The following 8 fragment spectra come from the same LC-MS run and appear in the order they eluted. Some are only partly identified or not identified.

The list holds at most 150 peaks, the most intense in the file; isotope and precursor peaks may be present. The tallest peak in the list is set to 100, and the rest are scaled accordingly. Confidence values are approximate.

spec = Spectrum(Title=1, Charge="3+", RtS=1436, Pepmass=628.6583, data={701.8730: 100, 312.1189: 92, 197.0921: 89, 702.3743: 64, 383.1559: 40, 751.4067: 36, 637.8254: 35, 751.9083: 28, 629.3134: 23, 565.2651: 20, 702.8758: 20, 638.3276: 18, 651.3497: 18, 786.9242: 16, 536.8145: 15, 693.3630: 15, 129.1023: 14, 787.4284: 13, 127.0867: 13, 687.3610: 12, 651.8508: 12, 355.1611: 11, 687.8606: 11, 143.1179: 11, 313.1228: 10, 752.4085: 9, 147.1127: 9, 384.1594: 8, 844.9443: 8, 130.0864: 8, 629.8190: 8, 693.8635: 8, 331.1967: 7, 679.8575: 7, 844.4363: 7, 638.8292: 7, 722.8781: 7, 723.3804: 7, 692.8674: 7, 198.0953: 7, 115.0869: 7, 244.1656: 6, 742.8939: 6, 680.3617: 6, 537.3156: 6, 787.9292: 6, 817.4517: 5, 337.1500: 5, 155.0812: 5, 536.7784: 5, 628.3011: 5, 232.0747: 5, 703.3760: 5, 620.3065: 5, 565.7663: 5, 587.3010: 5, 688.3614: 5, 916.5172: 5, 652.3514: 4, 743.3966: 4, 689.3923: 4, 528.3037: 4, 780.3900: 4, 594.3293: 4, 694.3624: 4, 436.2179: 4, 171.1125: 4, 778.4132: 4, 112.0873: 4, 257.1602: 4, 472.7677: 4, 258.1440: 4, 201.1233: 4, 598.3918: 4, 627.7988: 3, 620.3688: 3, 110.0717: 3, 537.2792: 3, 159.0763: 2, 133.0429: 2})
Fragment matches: 701.8730 is y12²⁺, 312.1189 is b3, 197.0921 is b2, 702.3743 is y12²⁺ M+1, 383.1559 is b4, 751.4067 is y13²⁺, 751.9083 is y13²⁺ M+1, 565.2651 is b6-H2O, 702.8758 is y12²⁺ M+2, 651.3497 is y11²⁺, 786.9242 is y14²⁺, 536.8145 is y9²⁺, 693.3630 is y12-NH3²⁺, 129.1023 is y1-H2O, 787.4284 is y14²⁺ M+1, 651.8508 is y11²⁺ M+1, 355.1611 is a4, 143.1179 is AV-CO internal, 313.1228 is b3 M+1, 752.4085 is y13²⁺ M+2, 147.1127 is y1, 384.1594 is b4 M+1, 844.9443 is y15²⁺ M+1, 130.0864 is y1-NH3, 693.8635 is y12-NH3²⁺ M+1, 331.1967 is y3, 844.4363 is y15²⁺, 692.8674 is y12-H2O²⁺, 198.0953 is b2 M+1, 742.8939 is y13-NH3²⁺, 537.3156 is y9²⁺ M+1, 787.9292 is y14²⁺ M+2, 817.4517 is y7, 703.3760 is y12²⁺ M+3, 916.5172 is y8, 652.3514 is y11²⁺ M+2, 743.3966 is y13-NH3²⁺ M+1, 689.3923 is y6, 528.3037 is y9-NH3²⁺, 594.3293 is y10²⁺, 694.3624 is y12-NH3²⁺ M+2, 171.1125 is AV internal, 778.4132 is y14-NH3²⁺, 112.0873 is imm. R-NH3, 201.1233 is VT internal
Call: VN(-nh3)DAVTNDRVQTTRPSK (leaning)

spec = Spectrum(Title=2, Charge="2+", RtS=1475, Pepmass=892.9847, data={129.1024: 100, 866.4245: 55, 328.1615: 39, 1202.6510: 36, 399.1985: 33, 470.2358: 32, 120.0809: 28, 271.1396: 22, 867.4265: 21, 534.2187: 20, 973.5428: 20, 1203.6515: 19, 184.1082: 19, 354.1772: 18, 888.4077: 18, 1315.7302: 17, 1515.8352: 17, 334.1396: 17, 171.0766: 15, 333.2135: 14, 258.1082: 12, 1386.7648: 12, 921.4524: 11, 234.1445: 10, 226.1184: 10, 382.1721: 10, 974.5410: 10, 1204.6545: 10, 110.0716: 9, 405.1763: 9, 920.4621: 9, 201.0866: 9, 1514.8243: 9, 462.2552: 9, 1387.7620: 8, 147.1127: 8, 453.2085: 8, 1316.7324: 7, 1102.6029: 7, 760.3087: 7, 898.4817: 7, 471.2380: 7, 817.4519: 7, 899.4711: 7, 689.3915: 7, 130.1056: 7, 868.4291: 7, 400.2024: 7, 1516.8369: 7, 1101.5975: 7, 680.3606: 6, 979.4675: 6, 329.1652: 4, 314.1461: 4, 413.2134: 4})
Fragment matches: 129.1024 is a1, 328.1615 is b3, 1202.6510 is y11, 399.1985 is b4, 470.2358 is b5, 271.1396 is b2, 973.5428 is y9, 1203.6515 is y11 M+1, 1315.7302 is y12, 1386.7648 is y13, 234.1445 is y2, 382.1721 is b4-NH3, 974.5410 is y9 M+1, 1204.6545 is y11 M+2, 1514.8243 is y15, 1387.7620 is y13 M+1, 147.1127 is y1, 453.2085 is b5-NH3, 1316.7324 is y12 M+1, 1102.6029 is y10 M+1, 471.2380 is b5 M+1, 817.4519 is y7, 689.3915 is y6, 130.1056 is a1 M+1, 400.2024 is b4 M+1, 1101.5975 is y10, 329.1652 is b3 M+1, 314.1461 is NGAA internal, 413.2134 is QGVQ internal
Call: (cam)-VNGAAITQGVQTTRPSK (leaning)

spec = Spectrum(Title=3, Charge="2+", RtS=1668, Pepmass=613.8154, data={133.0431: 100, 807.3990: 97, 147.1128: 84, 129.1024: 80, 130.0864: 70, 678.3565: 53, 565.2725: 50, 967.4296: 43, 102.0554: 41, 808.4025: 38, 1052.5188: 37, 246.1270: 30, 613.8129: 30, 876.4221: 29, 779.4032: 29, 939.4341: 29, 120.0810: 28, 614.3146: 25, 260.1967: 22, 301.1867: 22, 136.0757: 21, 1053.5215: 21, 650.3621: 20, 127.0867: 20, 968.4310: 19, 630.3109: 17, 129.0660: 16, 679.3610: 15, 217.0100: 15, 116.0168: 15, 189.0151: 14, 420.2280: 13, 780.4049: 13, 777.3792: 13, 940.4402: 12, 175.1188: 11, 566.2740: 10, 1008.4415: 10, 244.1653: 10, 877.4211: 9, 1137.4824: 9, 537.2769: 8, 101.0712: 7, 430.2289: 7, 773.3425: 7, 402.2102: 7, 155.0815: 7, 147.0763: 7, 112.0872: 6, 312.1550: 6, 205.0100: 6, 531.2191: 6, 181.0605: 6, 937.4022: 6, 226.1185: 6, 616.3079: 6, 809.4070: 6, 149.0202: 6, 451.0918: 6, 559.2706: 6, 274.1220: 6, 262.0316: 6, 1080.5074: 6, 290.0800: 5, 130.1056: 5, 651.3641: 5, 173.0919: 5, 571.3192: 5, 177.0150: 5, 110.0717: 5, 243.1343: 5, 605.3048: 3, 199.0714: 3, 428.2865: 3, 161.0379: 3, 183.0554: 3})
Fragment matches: 133.0431 is imm. C(cam), 807.3990 is b6, 147.1128 is y1, 129.1024 is y1-H2O, 130.0864 is y1-NH3, 678.3565 is b5, 565.2725 is b4, 967.4296 is b7, 102.0554 is imm. E, 808.4025 is b6 M+1, 1052.5188 is a8, 613.8129 is p²⁺, 779.4032 is a6, 939.4341 is a7, 614.3146 is p²⁺ M+1, 260.1967 is y2, 136.0757 is imm. Y, 1053.5215 is a8 M+1, 650.3621 is a5, 968.4310 is b7 M+1, 679.3610 is b5 M+1, 420.2280 is y3, 780.4049 is a6 M+1, 940.4402 is a7 M+1, 566.2740 is b4 M+1, 537.2769 is a4, 402.2102 is b3, 112.0872 is imm. R-NH3, 809.4070 is b6 M+2, 1080.5074 is b8, 130.1056 is y1-H2O M+1, 651.3641 is a5 M+1, 605.3048 is p-NH3²⁺
Call: (cam)-RTSYLEC(cam)IK (tentative)

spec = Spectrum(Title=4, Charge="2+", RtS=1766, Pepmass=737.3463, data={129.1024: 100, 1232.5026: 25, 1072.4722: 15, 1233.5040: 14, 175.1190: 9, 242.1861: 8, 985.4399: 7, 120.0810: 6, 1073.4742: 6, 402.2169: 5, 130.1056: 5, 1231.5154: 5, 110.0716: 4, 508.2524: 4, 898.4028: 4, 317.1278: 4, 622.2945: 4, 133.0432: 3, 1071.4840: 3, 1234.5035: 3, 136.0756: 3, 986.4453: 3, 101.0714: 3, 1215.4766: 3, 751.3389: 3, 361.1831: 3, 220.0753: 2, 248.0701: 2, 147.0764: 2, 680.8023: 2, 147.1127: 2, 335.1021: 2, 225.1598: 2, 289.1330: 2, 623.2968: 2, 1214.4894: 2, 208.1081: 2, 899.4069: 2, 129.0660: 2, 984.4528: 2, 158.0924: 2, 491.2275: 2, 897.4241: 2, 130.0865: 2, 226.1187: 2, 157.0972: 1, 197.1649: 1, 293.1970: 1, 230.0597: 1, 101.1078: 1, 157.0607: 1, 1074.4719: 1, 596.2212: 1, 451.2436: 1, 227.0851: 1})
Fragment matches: 1232.5026 is y10, 1072.4722 is y9, 1233.5040 is y10 M+1, 175.1190 is y1, 242.1861 is b2, 985.4399 is y8, 120.0810 is imm. F, 1073.4742 is y9 M+1, 402.2169 is b3, 508.2524 is y4, 898.4028 is y7, 622.2945 is y5, 133.0432 is imm. C(cam), 1234.5035 is y10 M+2, 986.4453 is y8 M+1, 1215.4766 is y10-NH3, 751.3389 is y6, 361.1831 is y3, 680.8023 is y11²⁺, 335.1021 is C(cam)SS internal, 225.1598 is b2-NH3, 623.2968 is y5 M+1, 1214.4894 is y10-H2O, 899.4069 is y7 M+1, 158.0924 is y1-NH3, 491.2275 is y4-NH3, 101.1078 is imm. K, 1074.4719 is y9 M+2
Call: LKC(cam)SSFQ(deam)NFGER (fairly confident) / LKC(cam)SSFQN(deam)FGER (doubtful)
Formula: C63H96N18O21S; Intensity explained: 47%

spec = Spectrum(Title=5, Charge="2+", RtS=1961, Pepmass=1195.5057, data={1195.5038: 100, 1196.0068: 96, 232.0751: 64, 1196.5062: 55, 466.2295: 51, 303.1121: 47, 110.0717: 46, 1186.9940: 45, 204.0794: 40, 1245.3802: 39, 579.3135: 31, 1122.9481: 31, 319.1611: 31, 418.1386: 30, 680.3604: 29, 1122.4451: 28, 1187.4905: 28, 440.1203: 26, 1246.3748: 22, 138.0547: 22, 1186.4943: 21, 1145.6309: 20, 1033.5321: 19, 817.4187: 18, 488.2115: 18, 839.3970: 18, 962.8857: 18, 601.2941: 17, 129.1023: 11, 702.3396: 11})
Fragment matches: 1195.5038 is p²⁺, 1196.0068 is p²⁺ M+1, 232.0751 is b2, 1196.5062 is p²⁺ M+2, 466.2295 is y4, 303.1121 is b3, 110.0717 is imm. H, 1186.9940 is p-NH3²⁺, 204.0794 is a2, 1245.3802 is b11, 579.3135 is y5, 1122.9481 is b20²⁺ M+1, 319.1611 is y3, 418.1386 is b4, 680.3604 is y6, 1122.4451 is b20²⁺, 1187.4905 is p-NH3²⁺ M+1, 1246.3748 is b11 M+1, 1186.4943 is p-H2O²⁺, 1145.6309 is y10, 817.4187 is y7, 962.8857 is b17²⁺, 129.1023 is y1-H2O, 702.3396 is y12-NH3²⁺
Call: C(cam)AADESAENC(cam)DKSLHTLFGDK, carrying a sodium ion in place of a proton (+21.982 Da) at an undetermined site (fairly confident)

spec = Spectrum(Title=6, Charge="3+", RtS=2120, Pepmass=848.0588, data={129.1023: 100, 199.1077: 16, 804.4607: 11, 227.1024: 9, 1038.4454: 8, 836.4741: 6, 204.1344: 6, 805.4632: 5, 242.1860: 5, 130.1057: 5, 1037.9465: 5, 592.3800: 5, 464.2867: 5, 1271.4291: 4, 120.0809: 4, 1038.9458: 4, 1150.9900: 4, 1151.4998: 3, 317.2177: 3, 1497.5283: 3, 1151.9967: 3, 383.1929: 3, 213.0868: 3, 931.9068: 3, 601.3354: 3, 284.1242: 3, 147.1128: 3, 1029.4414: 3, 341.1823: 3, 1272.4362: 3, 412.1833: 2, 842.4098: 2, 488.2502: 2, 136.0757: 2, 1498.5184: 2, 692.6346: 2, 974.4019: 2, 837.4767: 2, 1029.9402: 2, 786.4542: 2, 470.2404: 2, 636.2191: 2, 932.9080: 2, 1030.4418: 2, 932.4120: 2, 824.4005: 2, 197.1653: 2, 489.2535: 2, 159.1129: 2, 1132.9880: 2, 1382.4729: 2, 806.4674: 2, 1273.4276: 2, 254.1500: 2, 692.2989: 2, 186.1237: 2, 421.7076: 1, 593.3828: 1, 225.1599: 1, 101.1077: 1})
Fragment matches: 129.1023 is y1-H2O, 1038.4454 is y18²⁺ M+1, 204.1344 is y2, 242.1860 is b2, 130.1057 is y1-H2O M+1, 1037.9465 is y18²⁺, 592.3800 is y5, 464.2867 is y4, 120.0809 is imm. F, 1038.9458 is y18²⁺ M+2, 1150.9900 is y20²⁺, 1151.4998 is y20²⁺ M+1, 317.2177 is y3, 1151.9967 is y20²⁺ M+2, 931.9068 is y16²⁺, 284.1242 is PDA internal, 147.1128 is y1, 1029.4414 is y18-NH3²⁺, 412.1833 is PDAQ internal, 842.4098 is y7, 1029.9402 is y18-NH3²⁺ M+1, 932.9080 is y16²⁺ M+2, 1030.4418 is y18-NH3²⁺ M+2, 932.4120 is y16²⁺ M+1, 824.4005 is y7-H2O, 159.1129 is y3²⁺, 186.1237 is y2-H2O, 421.7076 is y7²⁺, 593.3828 is y5 M+1, 225.1599 is b2-NH3, 101.1077 is imm. K
Call: LKPEPDAQC(cam)AAFQEDPDKFLGK and a calcium ion in place of two protons (+37.947 Da), position not fixed by the fragments (tentative)

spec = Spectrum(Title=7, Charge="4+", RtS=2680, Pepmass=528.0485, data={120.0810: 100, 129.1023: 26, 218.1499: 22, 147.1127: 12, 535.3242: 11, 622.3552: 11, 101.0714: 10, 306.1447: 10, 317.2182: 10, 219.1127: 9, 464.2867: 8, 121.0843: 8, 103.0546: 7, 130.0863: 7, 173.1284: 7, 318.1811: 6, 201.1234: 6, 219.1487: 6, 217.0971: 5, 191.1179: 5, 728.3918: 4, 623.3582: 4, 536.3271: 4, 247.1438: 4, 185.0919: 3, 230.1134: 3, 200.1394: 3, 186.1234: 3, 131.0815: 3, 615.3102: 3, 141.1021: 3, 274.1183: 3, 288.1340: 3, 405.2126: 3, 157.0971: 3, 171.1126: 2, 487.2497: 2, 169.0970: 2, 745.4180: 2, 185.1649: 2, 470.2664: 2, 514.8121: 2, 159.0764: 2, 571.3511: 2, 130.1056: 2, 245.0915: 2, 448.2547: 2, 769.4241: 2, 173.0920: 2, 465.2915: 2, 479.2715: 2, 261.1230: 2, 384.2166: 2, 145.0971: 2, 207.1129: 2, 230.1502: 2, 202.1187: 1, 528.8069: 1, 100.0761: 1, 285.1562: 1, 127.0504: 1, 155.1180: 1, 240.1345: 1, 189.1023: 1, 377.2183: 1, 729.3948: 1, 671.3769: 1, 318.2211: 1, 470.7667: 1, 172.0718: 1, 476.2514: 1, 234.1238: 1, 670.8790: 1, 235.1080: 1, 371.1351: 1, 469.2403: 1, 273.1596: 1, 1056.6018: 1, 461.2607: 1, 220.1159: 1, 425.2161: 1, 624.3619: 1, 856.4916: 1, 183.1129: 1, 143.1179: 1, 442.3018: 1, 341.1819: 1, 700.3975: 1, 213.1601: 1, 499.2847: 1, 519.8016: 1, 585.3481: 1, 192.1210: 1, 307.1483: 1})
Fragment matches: 120.0810 is imm. F, 129.1023 is y1-H2O, 218.1499 is y2, 147.1127 is y1, 535.3242 is y5, 622.3552 is y6, 101.0714 is a1, 306.1447 is FSA internal, 317.2182 is y3, 219.1127 is AF internal, 464.2867 is y4, 121.0843 is imm. F M+1, 130.0863 is y1-NH3, 318.1811 is AFV internal, 201.1234 is y2-NH3, 219.1487 is FV-CO internal, 217.0971 is FS-H2O internal, 191.1179 is AF-CO internal, 728.3918 is b6, 623.3582 is y6 M+1, 536.3271 is y5 M+1, 247.1438 is FV internal, 230.1134 is b2, 200.1394 is y2-H2O, 131.0815 is SA-CO internal, 615.3102 is b5, 288.1340 is FSA-H2O internal, 405.2126 is SAFV internal, 171.1126 is LG internal, 487.2497 is b4, 185.1649 is VL-CO internal, 470.2664 is b8-H2O²⁺, 159.0764 is SA internal, 130.1056 is y1-H2O M+1, 769.4241 is y7, 465.2915 is y4 M+1, 479.2715 is b8²⁺, 207.1129 is FS-CO internal, 230.1502 is TK internal, 202.1187 is a2, 285.1562 is LGN internal, 729.3948 is b6 M+1, 671.3769 is b12²⁺ M+1, 318.2211 is y3 M+1, 470.7667 is b8-H2O²⁺ M+1, 172.0718 is GN internal, 670.8790 is b12²⁺, 235.1080 is FS internal, 469.2403 is b4-H2O, 1056.6018 is b9, 220.1159 is AF internal M+1, 624.3619 is y6 M+2, 856.4916 is b7, 143.1179 is LG-CO internal, 442.3018 is LKTV internal, 341.1819 is b3-NH3, 700.3975 is a6, 213.1601 is VL internal, 499.2847 is KEQL internal, 519.8016 is b9-H2O²⁺, 585.3481 is b10²⁺, 192.1210 is AF-CO internal M+1, 307.1483 is FSA internal M+1
Call: (cam)-ATKEQLKTVLGNFSAFVAK (leaning)

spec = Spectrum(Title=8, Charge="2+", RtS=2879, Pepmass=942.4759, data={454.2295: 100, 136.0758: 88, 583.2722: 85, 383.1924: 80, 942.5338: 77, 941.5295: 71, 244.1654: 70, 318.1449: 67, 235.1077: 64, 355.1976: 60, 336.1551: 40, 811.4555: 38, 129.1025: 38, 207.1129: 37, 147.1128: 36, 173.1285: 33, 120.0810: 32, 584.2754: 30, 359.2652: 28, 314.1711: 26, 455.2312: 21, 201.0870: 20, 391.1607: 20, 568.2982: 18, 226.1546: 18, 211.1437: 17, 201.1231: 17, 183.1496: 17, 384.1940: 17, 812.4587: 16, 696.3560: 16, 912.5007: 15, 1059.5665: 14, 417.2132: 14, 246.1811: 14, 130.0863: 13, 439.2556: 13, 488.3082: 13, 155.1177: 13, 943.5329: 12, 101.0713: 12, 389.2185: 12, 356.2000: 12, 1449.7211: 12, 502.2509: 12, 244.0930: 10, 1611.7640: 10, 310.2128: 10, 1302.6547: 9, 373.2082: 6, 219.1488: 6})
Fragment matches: 136.0758 is imm. Y, 244.1654 is y2, 318.1449 is b3-H2O, 235.1077 is b2, 355.1976 is y3-H2O, 336.1551 is b3, 811.4555 is y7, 129.1025 is y1-H2O, 207.1129 is a2, 147.1128 is y1, 173.1285 is TV-CO internal, 120.0810 is imm. F, 391.1607 is FDQ internal, 568.2982 is PLVEE internal, 226.1546 is y2-H2O, 211.1437 is PL internal, 201.1231 is TV internal, 183.1496 is PL-CO internal, 812.4587 is y7 M+1, 912.5007 is y8, 1059.5665 is y9, 417.2132 is b4-H2O, 130.0863 is y1-NH3, 439.2556 is PLVE internal, 101.0713 is imm. Q, 356.2000 is y3-H2O M+1, 1449.7211 is y12, 502.2509 is y4, 244.0930 is DQ internal, 310.2128 is PLV internal, 1302.6547 is y11, 373.2082 is y3
Call: YATVFDQFTPLVEEPK (confident)
Formula: C89H130N18O27; Intensity explained: 57%; Specificity: one end was not made by the enzyme

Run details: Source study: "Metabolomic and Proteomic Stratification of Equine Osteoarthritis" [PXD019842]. Species: Equus caballus. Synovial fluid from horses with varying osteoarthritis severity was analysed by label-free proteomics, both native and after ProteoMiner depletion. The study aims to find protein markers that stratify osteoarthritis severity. Sample conditions: material: synovial fluid; extract: native (no depletion). Enzyme: trypsin. Run on Q Exactive.